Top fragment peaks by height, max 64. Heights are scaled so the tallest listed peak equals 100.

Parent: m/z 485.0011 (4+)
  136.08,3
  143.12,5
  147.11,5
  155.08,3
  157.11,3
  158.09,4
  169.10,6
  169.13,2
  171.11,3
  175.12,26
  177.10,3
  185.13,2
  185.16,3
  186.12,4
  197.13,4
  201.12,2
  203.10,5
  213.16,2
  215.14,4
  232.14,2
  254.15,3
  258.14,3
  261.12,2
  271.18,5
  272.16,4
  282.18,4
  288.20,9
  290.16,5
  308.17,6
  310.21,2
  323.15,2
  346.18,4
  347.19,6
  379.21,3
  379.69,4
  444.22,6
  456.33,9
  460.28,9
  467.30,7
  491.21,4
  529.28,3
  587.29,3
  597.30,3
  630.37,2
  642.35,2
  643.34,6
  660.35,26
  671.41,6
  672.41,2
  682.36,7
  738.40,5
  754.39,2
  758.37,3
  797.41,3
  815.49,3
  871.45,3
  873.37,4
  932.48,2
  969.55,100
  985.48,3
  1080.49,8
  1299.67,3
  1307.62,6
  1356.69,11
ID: ANHAGSGDRDVLNAVIAEK (good, 90%)
Modifications: none
Formula: C80H133N27O29
Mass error: -0.5 ppm
Intensity explained: 12%
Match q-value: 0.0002
Measured neutral mass: 1935.975 Da
Order not shown by the fragments: A1-H3, A4-D10, L12-N13, A14-V15, A17-E18
What each peak is: y1+ (147.11) | a2+ (158.09) | y2-H2O+ (258.14) | b3+ (323.15) | y3+ (347.19) | y4+ (460.28) | b10++ (491.21) | y6+ (630.37) | b11+ (1080.49) | b13+ (1307.62)

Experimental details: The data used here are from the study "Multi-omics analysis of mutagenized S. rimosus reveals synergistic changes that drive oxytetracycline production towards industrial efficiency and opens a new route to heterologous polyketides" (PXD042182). Organism of origin: Streptomyces rimosus subsp. rimosus. Recorded for this sample: material: cells. Protease: trypsin. These spectra were measured on Q Exactive HF. These are deconvoluted peaks, so an ion of higher charge, the precursor included, can appear at its 1+ m/z.